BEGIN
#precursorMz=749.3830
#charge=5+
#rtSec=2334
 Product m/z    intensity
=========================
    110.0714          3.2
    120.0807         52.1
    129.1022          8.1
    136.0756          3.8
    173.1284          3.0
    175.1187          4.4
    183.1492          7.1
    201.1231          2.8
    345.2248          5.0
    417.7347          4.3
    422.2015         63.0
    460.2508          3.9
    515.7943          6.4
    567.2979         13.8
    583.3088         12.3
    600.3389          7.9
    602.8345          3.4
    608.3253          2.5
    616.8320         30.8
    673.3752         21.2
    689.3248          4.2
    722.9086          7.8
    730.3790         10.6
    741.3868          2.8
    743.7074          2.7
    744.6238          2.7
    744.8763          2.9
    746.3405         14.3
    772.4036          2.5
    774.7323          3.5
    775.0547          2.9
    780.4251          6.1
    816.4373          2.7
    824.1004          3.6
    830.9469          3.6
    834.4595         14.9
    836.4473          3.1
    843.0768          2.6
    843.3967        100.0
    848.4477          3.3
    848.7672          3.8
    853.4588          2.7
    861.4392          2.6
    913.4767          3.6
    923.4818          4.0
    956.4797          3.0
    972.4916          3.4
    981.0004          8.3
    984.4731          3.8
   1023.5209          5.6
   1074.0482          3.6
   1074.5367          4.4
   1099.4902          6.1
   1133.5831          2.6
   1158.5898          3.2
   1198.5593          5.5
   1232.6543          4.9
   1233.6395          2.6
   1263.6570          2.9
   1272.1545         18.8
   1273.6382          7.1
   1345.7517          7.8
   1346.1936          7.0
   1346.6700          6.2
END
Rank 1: EAHRLNIPVCVLVDTNADPKEIDFPIPGNDDAVR
Estimated confidence: 0.99
Formula: C163H260N46O53S; Calculated mass: 3741.8785 Da; Error: +0.0 ppm; Backbone bonds with an ion: 19 of 33; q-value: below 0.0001; From protein: Small ribosomal subunit protein uS2 (rpsB, B2UPX6); Protein's organism: Akkermansia muciniphila; Observed mass: 3741.879 Da
Annotation:
mz,ion
110.0714,imm H
120.0807,imm F
175.1187,y1
345.2248,y3
417.7347,b7++
422.2015,y8++
460.2508,y4
515.7943,b9++
567.2979,b10++
583.3088,PKEID internal
608.3253,b11-NH3++
616.8320,b11++
673.3752,b12++
689.3248,y6
722.9086,b13++
730.3790,PKEIDF internal
746.3405,y7
772.4036,b21+++
780.4251,b14++
816.4373,b7-H2O
830.9469,b15++
834.4595,b7
843.3967,y8
848.4477,b23+++
923.4818,b17++
956.4797,y9
972.4916,b18-NH3++
981.0004,b18++
1133.5831,b10
1232.6543,b11
1263.6570,b23-NH3++
1272.1545,b23++
1345.7517,b12

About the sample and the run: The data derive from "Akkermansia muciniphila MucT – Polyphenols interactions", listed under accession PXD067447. organism=Akkermansia muciniphila ATCC BAA-835. Conditions of this sample: strain: MucT (ATCC BAA-835); material: cells; medium: basal medium; treatment: vehicle control; time: 21 h. The protease here was trypsin. Instrument = Orbitrap Exploris 480; fragmentation = HCD.